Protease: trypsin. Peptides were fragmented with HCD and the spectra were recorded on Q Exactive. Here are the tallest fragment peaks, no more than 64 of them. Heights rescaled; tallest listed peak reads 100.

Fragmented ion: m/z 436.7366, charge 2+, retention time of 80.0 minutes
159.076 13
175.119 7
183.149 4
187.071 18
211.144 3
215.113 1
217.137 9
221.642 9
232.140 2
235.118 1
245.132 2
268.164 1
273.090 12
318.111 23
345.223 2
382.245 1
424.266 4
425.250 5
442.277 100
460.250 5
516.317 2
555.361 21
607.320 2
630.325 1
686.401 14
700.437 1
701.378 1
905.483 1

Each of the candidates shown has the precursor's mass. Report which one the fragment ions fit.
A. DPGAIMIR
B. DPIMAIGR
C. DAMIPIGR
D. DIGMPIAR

C
Matched b and y ions: 1 for A, 3 for B, 9 for C and 1 for D.

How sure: 0.99
Fragment matches:
442.277 y4
318.111 b3
555.361 y5
187.071 b2
686.401 y6
159.076 a2
221.642 y4^2
217.137 internal-MI-CO
175.119 y1
425.250 y4-NH3
424.266 y4-H2O
183.149 internal-IP-CO
211.144 internal-IP
232.140 y2
345.223 y3
245.132 internal-MI
215.113 y2-NH3
268.164 internal-PIG